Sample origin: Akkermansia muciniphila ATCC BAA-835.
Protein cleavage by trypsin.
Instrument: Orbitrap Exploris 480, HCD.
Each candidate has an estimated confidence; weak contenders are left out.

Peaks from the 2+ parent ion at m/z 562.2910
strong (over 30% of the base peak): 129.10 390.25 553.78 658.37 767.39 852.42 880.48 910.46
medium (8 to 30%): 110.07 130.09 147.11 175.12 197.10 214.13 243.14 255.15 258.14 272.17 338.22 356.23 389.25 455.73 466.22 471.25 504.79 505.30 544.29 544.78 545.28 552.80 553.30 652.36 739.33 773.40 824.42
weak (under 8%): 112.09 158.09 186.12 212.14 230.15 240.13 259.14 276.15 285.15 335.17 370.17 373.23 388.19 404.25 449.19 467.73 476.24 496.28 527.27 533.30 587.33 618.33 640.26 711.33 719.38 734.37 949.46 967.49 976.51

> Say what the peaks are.
175.12 (y1); 272.17 (y2); 587.33 (y5); 658.37 (y6); 773.40 (y7); 910.46 (y8); 455.73 (y8(2+)); 214.13 (b2); 466.22 (b4); 640.26 (b6); 739.33 (b7); 370.17 (b7(2+)); 852.42 (b8); 949.46 (b9); 158.09 (y1-NH3); 255.15 (y2-NH3); 197.10 (b2-NH3); 449.19 (b4-NH3); 711.33 (a7); 824.42 (a8); 553.78 (p-NH3(2+)); 110.07 (imm(H)); 112.09 (imm(R-NH3))

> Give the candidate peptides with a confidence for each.
1. GRHDACVLPR, firm, 99%

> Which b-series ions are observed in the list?
b2, b4, b6, b7, b8 and b9.

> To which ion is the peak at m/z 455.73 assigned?
The m/z 455.73 peak is y8(2+), meaning the last 8 residues (HDACVLPR), charge 2+.

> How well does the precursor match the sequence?
theoretical_mz=562.2931; error=-3.7 ppm.

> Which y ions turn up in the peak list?
y1, y2, y5, y6, y7 and y8.